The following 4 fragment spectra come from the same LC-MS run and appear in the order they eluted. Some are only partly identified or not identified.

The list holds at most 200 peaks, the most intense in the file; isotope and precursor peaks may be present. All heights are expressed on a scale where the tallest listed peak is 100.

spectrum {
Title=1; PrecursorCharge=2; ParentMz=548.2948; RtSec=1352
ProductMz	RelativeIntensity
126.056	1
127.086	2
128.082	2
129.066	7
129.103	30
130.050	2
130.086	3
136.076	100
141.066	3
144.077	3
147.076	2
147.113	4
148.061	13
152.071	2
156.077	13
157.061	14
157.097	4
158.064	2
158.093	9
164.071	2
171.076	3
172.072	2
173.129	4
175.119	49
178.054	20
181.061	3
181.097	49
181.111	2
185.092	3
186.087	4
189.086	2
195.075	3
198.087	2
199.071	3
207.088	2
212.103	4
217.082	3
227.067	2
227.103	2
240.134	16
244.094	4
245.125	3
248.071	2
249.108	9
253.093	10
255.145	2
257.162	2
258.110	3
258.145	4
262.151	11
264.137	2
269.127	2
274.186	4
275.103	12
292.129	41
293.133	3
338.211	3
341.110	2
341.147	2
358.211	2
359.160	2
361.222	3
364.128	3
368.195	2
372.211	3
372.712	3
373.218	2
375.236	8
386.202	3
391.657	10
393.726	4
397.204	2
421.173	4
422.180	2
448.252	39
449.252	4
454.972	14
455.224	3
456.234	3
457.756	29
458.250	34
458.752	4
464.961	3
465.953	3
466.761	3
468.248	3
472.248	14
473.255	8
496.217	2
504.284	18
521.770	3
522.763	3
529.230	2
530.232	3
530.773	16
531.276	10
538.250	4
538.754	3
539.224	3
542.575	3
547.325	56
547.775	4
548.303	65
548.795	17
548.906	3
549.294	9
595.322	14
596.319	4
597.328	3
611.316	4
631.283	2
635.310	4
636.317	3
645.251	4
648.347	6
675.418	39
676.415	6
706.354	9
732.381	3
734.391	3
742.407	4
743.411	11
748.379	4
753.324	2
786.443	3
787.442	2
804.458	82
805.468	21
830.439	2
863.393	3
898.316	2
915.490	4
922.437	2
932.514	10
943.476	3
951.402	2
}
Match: YQEKVSSVR
Probability correct: 0.99
Other contenders: none
Chemical formula: C47H78N14O16
Peaks accounted for:
  136.076 immonium Y
  158.093 y_1-NH3
  175.119 y_1
  240.134 internal EK-H2O
  257.162 y_2-NH3
  258.110 internal QE
  258.145 internal EK
  264.137 a_2
  274.186 y_2
  275.103 b_2-NH3
  292.129 b_2
  293.133 b_2 M+1
  338.211 y_6^2+
  361.222 y_3
  368.195 internal QEK-H2O
  386.202 internal QEK
  393.726 y_7-H2O^2+
  421.173 b_3
  422.180 b_3 M+1
  448.252 y_4
  449.252 y_4 M+1
  457.756 y_8-H2O^2+
  458.250 y_8-NH3^2+
  458.752 y_8-NH3^2+ M+1
  466.761 y_8^2+
  675.418 y_6
  786.443 y_7-H2O
  787.442 y_7-H2O M+1
  804.458 y_7
  805.468 y_7 M+1
  915.490 y_8-NH3
  932.514 y_8

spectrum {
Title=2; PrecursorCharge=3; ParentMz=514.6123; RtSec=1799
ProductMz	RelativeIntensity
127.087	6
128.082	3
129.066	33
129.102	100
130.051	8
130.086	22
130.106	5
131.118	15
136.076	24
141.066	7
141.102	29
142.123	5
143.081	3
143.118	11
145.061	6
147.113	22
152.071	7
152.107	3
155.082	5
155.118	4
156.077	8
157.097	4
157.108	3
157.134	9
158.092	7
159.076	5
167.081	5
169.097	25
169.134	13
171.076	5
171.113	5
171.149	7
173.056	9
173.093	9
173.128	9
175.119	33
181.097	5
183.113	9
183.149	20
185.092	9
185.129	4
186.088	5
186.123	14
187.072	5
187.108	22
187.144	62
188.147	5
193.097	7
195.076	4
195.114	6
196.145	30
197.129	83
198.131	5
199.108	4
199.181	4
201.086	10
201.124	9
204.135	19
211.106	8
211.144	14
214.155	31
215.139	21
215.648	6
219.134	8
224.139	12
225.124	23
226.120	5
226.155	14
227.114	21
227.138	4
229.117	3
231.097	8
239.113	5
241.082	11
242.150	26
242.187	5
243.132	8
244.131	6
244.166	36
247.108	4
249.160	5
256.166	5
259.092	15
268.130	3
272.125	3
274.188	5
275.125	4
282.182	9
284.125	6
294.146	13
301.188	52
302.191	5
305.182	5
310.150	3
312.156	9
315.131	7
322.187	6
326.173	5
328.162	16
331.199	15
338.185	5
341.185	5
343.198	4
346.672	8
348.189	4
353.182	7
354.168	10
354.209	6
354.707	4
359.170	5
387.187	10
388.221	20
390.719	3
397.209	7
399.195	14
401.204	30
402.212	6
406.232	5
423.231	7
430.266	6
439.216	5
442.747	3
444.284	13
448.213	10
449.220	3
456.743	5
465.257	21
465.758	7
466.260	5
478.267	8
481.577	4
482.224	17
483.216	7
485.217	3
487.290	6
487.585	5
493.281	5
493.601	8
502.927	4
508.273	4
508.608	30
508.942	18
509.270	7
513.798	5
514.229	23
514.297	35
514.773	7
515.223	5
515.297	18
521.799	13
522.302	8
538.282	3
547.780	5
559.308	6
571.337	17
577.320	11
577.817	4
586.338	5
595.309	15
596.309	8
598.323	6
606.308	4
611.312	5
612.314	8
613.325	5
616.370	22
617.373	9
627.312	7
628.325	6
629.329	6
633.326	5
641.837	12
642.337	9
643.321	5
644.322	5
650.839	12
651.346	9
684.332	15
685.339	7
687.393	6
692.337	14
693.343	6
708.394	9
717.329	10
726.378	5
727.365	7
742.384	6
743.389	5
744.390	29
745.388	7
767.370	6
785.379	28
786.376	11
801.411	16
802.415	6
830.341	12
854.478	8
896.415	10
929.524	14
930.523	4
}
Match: QIEELKGQE[+57.0215]VSPK
Probability correct: 0.50
Other contenders: QIEELK[+57.0215]GQEVSPK (prob. 0.20)
The doubt is over which residue is modified.
Peaks accounted for, taking the likeliest candidate:
  129.102 y_1-H2O
  130.086 y_1-NH3
  130.106 y_1-H2O M+1
  147.113 y_1
  157.097 y_3-H2O^2+
  214.155 a_2
  224.139 b_2-H2O
  225.124 b_2-NH3
  226.155 y_2-H2O
  227.138 y_2-NH3
  242.150 b_2
  244.166 y_2
  331.199 y_3
  343.198 a_3
  353.182 b_3-H2O
  354.168 b_3-NH3
  390.719 b_7-H2O^2+
  430.266 y_4
  456.743 y_8-NH3^2+
  465.257 y_8^2+
  465.758 y_8^2+ M+1
  466.260 y_8^2+ M+2
  482.224 b_4-H2O
  508.608 precursor-H2O^3+
  508.942 precursor-H2O^3+ M+1
  521.799 y_9^2+
  522.302 y_9^2+ M+1
  547.780 b_9-H2O^2+
  577.320 y_10-H2O^2+
  577.817 y_10-H2O^2+ M+1
  595.309 b_5-H2O
  596.309 b_5-H2O M+1
  598.323 y_5-H2O
  641.837 y_11-H2O^2+
  642.337 y_11-H2O^2+ M+1
  650.839 y_11^2+
  651.346 y_11^2+ M+1
  726.378 y_6-H2O
  727.365 y_6-NH3
  744.390 y_6
  745.388 y_6 M+1
  801.411 y_7
  802.415 y_7 M+1

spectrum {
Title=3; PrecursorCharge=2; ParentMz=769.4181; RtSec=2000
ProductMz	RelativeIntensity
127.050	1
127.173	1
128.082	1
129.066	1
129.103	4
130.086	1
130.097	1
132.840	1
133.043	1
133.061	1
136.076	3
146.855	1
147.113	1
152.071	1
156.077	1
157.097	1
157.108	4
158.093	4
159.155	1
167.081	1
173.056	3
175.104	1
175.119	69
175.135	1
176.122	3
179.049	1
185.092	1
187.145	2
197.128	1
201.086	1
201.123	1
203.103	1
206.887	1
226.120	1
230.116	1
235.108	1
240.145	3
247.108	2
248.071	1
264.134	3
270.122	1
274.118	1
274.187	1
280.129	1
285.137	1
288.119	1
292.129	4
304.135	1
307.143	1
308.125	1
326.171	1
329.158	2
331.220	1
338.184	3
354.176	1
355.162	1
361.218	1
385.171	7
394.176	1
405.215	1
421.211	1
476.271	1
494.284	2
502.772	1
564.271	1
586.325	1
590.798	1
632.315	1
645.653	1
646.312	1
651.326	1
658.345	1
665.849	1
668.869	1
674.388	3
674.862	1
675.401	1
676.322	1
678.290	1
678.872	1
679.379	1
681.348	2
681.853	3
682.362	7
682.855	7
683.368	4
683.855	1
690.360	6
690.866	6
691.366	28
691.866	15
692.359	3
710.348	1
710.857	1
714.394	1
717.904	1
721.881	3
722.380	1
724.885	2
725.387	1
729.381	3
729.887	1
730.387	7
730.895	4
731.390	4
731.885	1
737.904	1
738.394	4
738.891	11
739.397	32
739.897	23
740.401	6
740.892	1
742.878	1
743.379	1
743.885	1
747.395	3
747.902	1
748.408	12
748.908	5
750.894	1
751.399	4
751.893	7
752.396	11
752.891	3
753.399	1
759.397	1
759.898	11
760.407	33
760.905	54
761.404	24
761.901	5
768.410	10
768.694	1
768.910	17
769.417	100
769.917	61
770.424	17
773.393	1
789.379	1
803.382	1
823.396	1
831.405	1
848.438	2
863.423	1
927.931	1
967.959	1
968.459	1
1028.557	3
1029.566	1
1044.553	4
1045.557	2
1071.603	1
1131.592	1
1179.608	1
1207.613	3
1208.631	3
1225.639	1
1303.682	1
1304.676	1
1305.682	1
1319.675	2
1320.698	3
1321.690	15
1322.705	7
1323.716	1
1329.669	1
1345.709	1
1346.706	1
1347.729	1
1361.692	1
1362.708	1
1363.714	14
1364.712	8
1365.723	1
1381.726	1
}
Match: QYLLRP[+15.9949]QEYRR
Probability correct: 0.25
Other contenders: none
Peaks accounted for:
  136.076 immonium Y
  157.108 y_1-H2O
  158.093 y_1-NH3
  175.119 y_1
  176.122 y_1 M+1
  264.134 a_2
  274.118 b_2-H2O
  292.129 b_2
  331.220 y_2
  405.215 b_3
  476.271 y_3-H2O
  494.284 y_3
  682.362 b_10^2+
  760.407 precursor-H2O^2+
  760.905 precursor-NH3^2+
  761.404 precursor-NH3^2+ M+1
  761.901 precursor-NH3^2+ M+2
  769.417 precursor^2+
  769.917 precursor^2+ M+1
  770.424 precursor^2+ M+2
  1044.553 b_8
  1045.557 b_8 M+1
  1207.613 b_9
  1345.709 b_10-H2O
  1346.706 b_10-H2O M+1
  1363.714 b_10
  1364.712 b_10 M+1
  1365.723 b_10 M+2

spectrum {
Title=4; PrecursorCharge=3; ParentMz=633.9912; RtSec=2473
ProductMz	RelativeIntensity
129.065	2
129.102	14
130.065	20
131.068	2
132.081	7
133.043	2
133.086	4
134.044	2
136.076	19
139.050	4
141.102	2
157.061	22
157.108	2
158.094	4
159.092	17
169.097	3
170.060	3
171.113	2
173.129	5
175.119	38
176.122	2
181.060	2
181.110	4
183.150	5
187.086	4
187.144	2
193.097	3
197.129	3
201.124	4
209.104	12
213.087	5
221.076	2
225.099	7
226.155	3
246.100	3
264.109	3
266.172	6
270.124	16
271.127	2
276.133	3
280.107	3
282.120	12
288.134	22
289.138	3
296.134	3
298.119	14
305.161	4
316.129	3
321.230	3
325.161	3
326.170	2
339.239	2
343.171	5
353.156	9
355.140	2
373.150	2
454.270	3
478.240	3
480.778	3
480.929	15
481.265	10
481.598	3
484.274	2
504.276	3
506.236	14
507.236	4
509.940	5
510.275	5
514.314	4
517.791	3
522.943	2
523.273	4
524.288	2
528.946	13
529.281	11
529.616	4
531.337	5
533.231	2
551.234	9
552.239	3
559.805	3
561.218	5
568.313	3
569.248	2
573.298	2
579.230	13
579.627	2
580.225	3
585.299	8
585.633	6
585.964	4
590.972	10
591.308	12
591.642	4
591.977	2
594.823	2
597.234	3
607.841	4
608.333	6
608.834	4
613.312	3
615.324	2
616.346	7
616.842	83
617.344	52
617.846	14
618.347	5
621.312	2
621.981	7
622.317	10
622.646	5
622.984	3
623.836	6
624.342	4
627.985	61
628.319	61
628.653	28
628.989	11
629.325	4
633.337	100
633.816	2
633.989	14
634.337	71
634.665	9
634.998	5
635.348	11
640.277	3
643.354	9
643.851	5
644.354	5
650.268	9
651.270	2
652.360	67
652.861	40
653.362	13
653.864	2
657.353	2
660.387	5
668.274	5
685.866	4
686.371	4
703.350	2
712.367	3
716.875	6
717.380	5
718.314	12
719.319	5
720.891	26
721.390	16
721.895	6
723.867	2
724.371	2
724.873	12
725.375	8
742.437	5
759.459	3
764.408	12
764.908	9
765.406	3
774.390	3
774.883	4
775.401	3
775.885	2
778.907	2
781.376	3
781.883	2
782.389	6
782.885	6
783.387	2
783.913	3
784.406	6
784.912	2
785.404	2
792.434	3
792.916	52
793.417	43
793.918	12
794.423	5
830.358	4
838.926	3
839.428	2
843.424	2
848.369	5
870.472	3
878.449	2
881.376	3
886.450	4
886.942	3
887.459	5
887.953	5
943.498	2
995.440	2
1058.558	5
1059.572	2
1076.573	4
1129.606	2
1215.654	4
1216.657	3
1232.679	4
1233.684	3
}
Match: EWGSHAPTFQVQ[+0.9840]SIRR
Probability correct: 0.98
Other contenders: none
Chemical formula: C84H126N26O25
Peaks accounted for:
  141.102 internal AP-CO
  157.108 y_1-H2O
  158.094 y_1-NH3
  159.092 immonium W
  169.097 internal AP
  173.129 internal SI-CO
  175.119 y_1
  176.122 y_1 M+1
  181.110 internal HA-CO
  201.124 internal SI
  209.104 internal HA
  225.099 internal SH
  264.109 internal GSH-H2O
  266.172 y_4^2+
  276.133 internal FQ
  282.120 internal GSH
  288.134 a_2
  289.138 a_2 M+1
  296.134 internal SHA
  298.119 b_2-H2O
  316.129 b_2
  353.156 internal GSHA
  355.140 b_3-H2O
  373.150 b_3
  509.940 y_13^3+
  510.275 y_13^3+ M+1
  514.314 y_4-NH3
  517.791 y_8^2+
  528.946 y_14^3+
  529.281 y_14^3+ M+1
  529.616 y_14^3+ M+2
  531.337 y_4
  559.805 y_9-NH3^2+
  568.313 y_9^2+
  579.230 b_5-H2O
  590.972 y_15^3+
  591.308 y_15^3+ M+1
  591.642 y_15^3+ M+2
  591.977 y_15^3+ M+3
  607.841 y_10-H2O^2+
  608.333 y_10-NH3^2+
  608.834 y_10-NH3^2+ M+1
  616.842 y_10^2+
  617.344 y_10^2+ M+1
  617.846 y_10^2+ M+2
  618.347 y_10^2+ M+3
  627.985 precursor-H2O^3+
  628.319 precursor-H2O^3+ M+1
  628.653 precursor-H2O^3+ M+2
  628.989 precursor-H2O^3+ M+3
  633.989 precursor^3+
  643.354 y_5-NH3
  644.354 y_5-NH3 M+1
  650.268 b_6-H2O
  651.270 b_6-H2O M+1
  652.360 y_11^2+
  652.861 y_11^2+ M+1
  653.362 y_11^2+ M+2
  653.864 y_11^2+ M+3
  660.387 y_5
  668.274 b_6
  720.891 y_12^2+
  721.390 y_12^2+ M+1
  721.895 y_12^2+ M+2
  764.408 y_13^2+
  764.908 y_13^2+ M+1
  765.406 y_13^2+ M+2
  783.913 y_14-H2O^2+
  784.406 y_14-NH3^2+
  784.912 y_14-NH3^2+ M+1
  792.916 y_14^2+
  793.417 y_14^2+ M+1
  793.918 y_14^2+ M+2
  794.423 y_14^2+ M+3
  848.369 b_8-H2O
  870.472 y_7-NH3
  995.440 b_9-H2O
  1215.654 y_10-NH3
  1216.657 y_10-NH3 M+1
  1232.679 y_10
  1233.684 y_10 M+1

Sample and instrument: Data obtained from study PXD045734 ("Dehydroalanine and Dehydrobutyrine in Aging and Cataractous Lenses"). Origin (species): Homo sapiens. Conditions of this sample: material: lens fiber cells; extract: urea-insoluble fraction; lens region: outer nucleus. Enzyme used for proteolysis: trypsin. The spectra come from Q Exactive, and fragmentation was by HCD.